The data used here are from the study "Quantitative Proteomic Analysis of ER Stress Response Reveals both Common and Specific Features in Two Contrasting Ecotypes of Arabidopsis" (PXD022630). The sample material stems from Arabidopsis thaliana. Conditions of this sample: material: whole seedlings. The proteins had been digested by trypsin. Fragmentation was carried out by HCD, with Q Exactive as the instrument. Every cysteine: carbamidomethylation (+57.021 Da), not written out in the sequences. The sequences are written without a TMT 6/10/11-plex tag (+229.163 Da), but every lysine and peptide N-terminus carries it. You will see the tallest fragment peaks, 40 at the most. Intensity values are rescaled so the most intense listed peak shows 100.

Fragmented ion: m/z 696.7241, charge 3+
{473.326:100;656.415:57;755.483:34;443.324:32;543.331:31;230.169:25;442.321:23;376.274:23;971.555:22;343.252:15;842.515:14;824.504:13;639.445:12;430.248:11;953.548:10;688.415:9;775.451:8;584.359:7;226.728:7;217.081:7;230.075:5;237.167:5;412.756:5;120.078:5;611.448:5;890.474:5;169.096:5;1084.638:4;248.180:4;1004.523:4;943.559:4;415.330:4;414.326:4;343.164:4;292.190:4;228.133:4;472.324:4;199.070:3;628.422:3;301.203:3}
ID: AELLVSELNDSSQPK [confident]
PTMs: only the fixed ones; Calculated mass: 2087.1516 Da; Precursor mass error: -0.5 ppm; Matched intensity: 76%; Bonds covered: 13 of 14; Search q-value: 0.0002
Matched peaks: 376.274 y1, 473.326 y2, 237.167 y2^2, 688.415 y4, 775.451 y5, 890.474 y6, 1004.523 y7, 301.203 b1, 430.248 b2, 543.331 b3, 656.415 b4, 755.483 b5, 842.515 b6, 971.555 b7, 1084.638 b8, 584.359 y3-NH3, 824.504 b6-H2O, 953.548 b7-H2O, 628.422 a4, 943.559 a7, 199.070 int(SE-H2O), 217.081 int(SE), 228.133 int(LN), 230.075 int(ND), 343.164 int(LND), 230.169 cleaved tag